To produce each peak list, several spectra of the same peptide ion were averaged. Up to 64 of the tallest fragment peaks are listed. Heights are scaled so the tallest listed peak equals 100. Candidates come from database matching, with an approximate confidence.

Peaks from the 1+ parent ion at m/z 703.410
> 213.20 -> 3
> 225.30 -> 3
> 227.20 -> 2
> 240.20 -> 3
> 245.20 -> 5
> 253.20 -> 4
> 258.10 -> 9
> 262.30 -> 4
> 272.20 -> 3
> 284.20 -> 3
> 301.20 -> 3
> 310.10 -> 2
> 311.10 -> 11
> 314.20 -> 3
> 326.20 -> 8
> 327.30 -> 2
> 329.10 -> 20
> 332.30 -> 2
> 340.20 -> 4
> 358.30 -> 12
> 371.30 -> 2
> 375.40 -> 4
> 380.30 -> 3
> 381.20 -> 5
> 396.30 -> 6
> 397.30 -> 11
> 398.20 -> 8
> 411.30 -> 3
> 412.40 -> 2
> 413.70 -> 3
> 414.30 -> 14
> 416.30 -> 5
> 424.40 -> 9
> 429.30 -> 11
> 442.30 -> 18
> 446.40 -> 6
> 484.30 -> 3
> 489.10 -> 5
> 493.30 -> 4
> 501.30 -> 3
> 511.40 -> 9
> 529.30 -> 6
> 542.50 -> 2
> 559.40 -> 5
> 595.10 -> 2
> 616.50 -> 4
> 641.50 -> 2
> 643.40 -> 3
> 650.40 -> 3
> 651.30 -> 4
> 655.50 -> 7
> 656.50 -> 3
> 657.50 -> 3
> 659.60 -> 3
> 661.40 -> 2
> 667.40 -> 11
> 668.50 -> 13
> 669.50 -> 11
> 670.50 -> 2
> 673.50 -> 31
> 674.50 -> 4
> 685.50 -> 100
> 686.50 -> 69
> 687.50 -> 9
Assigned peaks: b(3) +SGI (258.10); b(4) +A (329.10); b(5) +L (442.30); y(3)-17 (358.30); b(4)-18 (311.10); b(5)-18 (424.40); b(6)-18 (511.40); a(5) (414.30); precursor-18 (685.50)
Likeliest peptide: SGIALSR - 0.99
PTMs: none
Bonds covered: 3 of 6
Source protein: SUMO-conjugating enzyme UBC9 (UBE2I, P63279)
Location: 2-8
Species: Homo sapiens
Order not shown by the fragments: S1-I3, S6-R7

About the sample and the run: Material from Homo sapiens was analysed. Fragmentation type: CID. MS2 resolution: low (0.5 m/z tolerance).